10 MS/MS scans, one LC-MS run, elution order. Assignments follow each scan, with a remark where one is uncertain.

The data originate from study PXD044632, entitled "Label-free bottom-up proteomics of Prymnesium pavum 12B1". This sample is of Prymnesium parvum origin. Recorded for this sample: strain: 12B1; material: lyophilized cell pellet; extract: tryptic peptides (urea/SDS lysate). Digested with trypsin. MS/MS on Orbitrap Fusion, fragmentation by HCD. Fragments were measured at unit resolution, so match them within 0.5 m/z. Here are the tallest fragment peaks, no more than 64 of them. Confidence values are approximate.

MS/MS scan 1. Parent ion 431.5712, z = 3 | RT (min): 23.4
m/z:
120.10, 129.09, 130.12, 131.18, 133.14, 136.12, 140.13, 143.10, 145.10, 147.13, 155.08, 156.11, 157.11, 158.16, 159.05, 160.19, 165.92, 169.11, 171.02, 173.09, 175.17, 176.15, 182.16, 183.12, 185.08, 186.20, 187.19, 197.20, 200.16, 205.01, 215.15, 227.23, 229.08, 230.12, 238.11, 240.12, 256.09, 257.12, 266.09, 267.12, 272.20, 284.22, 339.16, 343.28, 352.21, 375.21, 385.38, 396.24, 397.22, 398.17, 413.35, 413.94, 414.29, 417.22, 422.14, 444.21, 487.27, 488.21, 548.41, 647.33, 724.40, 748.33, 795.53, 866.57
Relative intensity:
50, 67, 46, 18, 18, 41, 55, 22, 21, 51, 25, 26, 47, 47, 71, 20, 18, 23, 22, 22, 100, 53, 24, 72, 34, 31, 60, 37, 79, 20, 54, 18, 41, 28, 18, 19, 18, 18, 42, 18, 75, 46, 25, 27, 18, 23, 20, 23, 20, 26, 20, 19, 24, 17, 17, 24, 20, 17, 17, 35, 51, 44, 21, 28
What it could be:
- AQQVAAGAQALHK | 90%
What each peak is: 147.13 (y1), 284.22 (y2), 724.40 (y7), 795.53 (y8), 398.17 (y8++), 866.57 (y9), 200.16 (b2), 413.35 (b9++), 129.09 (y1-H2O), 182.16 (b2-H2O), 266.09 (y8+++ or y2-H2O)

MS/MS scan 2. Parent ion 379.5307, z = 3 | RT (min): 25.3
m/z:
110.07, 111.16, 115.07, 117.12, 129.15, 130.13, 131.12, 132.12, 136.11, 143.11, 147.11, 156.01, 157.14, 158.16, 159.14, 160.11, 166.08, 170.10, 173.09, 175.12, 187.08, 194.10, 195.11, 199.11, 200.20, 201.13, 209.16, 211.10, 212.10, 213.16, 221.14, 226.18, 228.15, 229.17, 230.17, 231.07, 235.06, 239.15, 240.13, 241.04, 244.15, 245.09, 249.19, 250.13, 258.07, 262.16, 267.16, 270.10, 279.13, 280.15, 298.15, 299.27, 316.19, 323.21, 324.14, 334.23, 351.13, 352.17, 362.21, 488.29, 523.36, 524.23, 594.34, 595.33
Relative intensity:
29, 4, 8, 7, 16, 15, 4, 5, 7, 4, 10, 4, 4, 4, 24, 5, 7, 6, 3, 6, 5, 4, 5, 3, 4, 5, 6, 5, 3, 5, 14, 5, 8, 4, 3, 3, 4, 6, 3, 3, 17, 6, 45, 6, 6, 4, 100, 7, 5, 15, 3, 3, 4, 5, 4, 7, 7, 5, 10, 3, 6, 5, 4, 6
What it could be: no reliable match

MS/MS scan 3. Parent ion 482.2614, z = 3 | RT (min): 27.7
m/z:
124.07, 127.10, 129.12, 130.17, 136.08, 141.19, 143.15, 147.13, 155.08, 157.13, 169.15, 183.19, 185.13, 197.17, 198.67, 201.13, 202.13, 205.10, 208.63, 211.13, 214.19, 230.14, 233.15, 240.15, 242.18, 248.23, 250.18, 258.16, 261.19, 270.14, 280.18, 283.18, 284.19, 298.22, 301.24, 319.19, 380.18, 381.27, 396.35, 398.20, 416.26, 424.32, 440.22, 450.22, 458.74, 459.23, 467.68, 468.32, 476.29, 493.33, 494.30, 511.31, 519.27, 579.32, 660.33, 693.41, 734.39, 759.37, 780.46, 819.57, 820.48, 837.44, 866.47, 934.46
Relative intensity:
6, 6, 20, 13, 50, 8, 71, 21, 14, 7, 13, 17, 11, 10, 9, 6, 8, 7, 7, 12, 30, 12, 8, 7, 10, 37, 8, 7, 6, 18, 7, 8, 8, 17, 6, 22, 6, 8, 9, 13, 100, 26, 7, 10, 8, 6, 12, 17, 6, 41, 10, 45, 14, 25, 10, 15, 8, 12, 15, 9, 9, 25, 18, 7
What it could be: no peptide assigned

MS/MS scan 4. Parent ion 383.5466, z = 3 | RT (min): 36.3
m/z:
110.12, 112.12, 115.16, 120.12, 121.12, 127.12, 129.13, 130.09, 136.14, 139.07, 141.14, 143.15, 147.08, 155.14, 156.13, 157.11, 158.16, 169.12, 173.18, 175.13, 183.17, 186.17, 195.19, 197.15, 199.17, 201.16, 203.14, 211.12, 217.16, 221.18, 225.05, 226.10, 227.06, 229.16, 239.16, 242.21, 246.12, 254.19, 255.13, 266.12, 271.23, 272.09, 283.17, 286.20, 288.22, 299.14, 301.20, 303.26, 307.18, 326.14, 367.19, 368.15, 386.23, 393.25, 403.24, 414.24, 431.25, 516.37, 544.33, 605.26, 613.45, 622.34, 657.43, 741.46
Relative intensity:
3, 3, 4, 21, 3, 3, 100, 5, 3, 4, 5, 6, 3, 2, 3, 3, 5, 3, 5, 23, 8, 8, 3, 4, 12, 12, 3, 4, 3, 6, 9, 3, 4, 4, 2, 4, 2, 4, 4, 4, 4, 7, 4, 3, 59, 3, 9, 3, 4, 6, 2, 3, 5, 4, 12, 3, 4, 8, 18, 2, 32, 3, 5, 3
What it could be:
- QLELDVYLR | 30%
What each peak is: 175.13 (y1), 288.22 (y2), 242.21 (b2), 186.17 (b3++), 225.05 (b2-NH3), 136.14 (Y immonium)

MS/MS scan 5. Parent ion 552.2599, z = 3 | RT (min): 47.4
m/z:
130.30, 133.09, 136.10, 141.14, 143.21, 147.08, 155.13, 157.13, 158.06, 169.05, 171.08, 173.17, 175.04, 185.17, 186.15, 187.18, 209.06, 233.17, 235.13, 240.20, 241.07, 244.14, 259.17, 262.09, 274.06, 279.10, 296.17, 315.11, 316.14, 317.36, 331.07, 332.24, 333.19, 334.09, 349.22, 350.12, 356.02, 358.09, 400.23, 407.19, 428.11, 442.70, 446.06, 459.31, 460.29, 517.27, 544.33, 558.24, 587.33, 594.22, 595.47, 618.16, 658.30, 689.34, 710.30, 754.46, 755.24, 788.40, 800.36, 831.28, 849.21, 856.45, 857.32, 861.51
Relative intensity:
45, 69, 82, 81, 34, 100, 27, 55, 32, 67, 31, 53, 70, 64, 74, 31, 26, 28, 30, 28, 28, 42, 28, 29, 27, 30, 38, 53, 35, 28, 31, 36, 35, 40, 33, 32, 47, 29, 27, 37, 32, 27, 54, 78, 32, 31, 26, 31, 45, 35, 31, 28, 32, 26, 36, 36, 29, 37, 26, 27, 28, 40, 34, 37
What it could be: no reliable match

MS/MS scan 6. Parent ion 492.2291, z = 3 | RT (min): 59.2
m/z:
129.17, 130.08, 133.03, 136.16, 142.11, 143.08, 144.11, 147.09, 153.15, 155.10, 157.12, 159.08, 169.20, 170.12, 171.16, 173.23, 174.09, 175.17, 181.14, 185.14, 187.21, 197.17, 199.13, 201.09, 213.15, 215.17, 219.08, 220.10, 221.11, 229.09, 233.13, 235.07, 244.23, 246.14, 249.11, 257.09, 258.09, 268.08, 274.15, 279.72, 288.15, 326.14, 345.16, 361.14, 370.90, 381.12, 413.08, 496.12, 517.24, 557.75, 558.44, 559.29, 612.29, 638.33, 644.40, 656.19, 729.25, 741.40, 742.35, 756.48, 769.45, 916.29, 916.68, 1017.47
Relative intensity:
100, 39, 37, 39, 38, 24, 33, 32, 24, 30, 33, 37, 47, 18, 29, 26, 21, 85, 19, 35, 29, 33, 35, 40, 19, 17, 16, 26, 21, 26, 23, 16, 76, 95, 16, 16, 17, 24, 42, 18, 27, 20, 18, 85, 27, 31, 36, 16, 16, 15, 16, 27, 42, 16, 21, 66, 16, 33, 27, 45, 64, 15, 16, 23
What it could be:
- C[+57.0215]LSPTFIC[+57.0215]DHPK | 99%
What each peak is: 147.09 (y1), 244.23 (y2), 381.12 (y3), 496.12 (y4), 656.19 (y5), 769.45 (y6), 916.29 (y7), 1017.47 (y8), 557.75 (y9++), 274.15 (b2), 361.14 (b3), 559.29 (b5), 638.33 (y5-H2O), 133.03 (a1), 246.14 (a2), 257.09 (y6+++ or b2-NH3)

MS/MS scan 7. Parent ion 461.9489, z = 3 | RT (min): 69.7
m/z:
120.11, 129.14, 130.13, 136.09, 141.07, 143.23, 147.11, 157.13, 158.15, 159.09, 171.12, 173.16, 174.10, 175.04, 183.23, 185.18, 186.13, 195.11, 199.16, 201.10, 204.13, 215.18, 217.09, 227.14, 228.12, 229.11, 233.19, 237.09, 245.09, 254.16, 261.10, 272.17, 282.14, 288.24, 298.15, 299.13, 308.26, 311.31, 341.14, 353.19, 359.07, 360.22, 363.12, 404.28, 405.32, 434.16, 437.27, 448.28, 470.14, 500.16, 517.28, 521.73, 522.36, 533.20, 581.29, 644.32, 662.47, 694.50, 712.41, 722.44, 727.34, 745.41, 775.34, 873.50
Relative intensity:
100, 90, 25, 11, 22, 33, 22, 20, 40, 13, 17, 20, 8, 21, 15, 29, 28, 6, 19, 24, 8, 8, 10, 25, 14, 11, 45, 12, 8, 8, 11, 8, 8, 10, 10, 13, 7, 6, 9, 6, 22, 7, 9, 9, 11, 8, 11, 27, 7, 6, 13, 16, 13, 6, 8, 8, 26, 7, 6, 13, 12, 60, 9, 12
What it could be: unassigned

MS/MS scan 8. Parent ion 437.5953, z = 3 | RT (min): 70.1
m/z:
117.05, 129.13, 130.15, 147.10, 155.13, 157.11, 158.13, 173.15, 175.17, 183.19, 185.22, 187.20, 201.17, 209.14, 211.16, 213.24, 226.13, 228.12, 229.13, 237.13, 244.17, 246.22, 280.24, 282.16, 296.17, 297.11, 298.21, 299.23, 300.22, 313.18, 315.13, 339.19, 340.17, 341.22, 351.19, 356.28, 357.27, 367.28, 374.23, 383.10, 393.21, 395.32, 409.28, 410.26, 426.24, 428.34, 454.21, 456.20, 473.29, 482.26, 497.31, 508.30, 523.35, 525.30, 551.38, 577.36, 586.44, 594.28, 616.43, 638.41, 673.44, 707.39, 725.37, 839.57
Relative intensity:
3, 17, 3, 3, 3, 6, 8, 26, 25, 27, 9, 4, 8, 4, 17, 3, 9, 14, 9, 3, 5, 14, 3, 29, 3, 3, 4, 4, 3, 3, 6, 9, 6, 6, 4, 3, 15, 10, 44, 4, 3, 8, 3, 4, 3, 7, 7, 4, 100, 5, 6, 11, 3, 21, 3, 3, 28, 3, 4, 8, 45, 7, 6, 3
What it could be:
- VRQLVADTIAPK | 80%
What each peak is: 147.10 (y1), 244.17 (y2), 315.13 (y3), 428.34 (y4), 497.31 (b4), 226.13 (y2-H2O), 367.28 (b3-NH3), 525.30 (b10-H2O++), 228.12 (a2), 356.28 (a3)

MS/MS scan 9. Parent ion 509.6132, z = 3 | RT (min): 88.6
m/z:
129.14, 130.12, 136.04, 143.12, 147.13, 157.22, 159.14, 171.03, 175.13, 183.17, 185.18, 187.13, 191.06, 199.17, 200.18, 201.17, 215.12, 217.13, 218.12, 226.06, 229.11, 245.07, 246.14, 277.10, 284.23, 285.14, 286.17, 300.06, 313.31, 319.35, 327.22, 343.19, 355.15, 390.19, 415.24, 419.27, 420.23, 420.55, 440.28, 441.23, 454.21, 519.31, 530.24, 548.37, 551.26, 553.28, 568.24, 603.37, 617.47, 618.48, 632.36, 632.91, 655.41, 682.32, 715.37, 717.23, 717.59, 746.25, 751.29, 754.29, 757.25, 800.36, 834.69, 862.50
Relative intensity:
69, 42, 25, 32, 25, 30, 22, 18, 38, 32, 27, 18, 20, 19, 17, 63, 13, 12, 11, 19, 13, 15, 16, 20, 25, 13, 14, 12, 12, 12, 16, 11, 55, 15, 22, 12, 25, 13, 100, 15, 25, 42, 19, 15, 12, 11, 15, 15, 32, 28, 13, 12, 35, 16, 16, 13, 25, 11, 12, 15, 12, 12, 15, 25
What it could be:
- AAFELAAVVSQPPAR | 99%
What each peak is: 175.13 (y1), 246.14 (y2), 343.19 (y3), 440.28 (y4), 568.24 (y5), 655.41 (y6), 143.12 (b2), 419.27 (b4), 603.37 (b6), 157.22 (y1-H2O), 229.11 (y2-NH3), 441.23 (y4 M+1)

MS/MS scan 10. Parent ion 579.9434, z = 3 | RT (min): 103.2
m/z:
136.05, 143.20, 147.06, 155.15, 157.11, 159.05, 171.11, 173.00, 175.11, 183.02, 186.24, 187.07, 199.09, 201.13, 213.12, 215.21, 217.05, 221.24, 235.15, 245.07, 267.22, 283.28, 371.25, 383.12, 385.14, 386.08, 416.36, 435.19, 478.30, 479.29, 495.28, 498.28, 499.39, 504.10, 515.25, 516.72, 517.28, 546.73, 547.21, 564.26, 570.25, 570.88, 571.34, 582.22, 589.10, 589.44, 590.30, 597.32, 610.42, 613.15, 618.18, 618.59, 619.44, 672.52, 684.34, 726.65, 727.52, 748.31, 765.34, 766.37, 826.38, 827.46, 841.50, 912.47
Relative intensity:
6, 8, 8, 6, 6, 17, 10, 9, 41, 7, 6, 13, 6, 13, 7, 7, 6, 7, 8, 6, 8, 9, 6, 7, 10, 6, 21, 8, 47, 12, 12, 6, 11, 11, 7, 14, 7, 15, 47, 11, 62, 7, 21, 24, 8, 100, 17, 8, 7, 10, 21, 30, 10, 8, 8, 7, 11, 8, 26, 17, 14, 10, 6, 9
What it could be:
- DELHSPFFFSDLQR | 95%
What each peak is: 175.11 (y1), 416.36 (y3), 618.18 (y5), 765.34 (y6), 912.47 (y7), 245.07 (b2), 495.28 (b4), 582.22 (b5), 826.38 (b7), 157.11 (y1-H2O), 748.31 (y6-NH3), 564.26 (b5-H2O), 478.30 (b8-H2O++), 217.05 (a2), 766.37 (y6 M+1)